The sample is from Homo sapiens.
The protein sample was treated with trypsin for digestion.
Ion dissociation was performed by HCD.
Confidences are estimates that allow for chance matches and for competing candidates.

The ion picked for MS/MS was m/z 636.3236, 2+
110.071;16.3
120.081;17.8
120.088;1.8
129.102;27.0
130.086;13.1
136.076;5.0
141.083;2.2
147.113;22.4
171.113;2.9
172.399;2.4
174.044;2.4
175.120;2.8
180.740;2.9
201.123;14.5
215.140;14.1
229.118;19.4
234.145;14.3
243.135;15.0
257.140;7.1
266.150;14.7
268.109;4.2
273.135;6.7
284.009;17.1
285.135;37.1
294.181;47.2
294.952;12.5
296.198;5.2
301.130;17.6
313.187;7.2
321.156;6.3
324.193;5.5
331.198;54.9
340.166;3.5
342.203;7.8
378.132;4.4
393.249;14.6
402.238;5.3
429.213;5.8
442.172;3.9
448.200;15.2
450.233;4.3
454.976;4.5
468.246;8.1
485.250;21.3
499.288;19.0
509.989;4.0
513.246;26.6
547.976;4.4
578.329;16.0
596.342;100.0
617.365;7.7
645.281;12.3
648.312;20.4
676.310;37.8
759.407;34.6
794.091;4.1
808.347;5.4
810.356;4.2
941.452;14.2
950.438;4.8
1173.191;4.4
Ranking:
- VEFHYPPAPSK | 0.99
Elemental formula: C61H86N14O16
Calculated monoisotopic mass: 1270.6346 Da
Source protein: Matrix extracellular phosphoglycoprotein (MEPE, Q9NQ76)
Fragment assignments: {"147.11": "y1", "234.15": "y2", "331.20": "y3", "402.24": "y4", "499.29": "y5", "596.34": "y6", "759.41": "y7", "229.12": "b2", "513.25": "b4", "676.31": "b5", "941.45": "b8", "129.10": "y1-H2O", "130.09": "y1-NH3", "313.19": "y3-H2O", "578.33": "y6-H2O", "201.12": "a2", "485.25": "a4", "648.31": "a5", "257.14": "FH-CO internal", "266.15": "PPA internal", "273.14": "HY-CO internal", "285.14": "FH internal", "301.13": "HY internal", "429.21": "YPPA internal", "448.20": "FHY internal", "450.23": "PPAPS internal", "110.07": "Imm-H", "120.08": "Imm-F", "136.08": "Imm-Y"}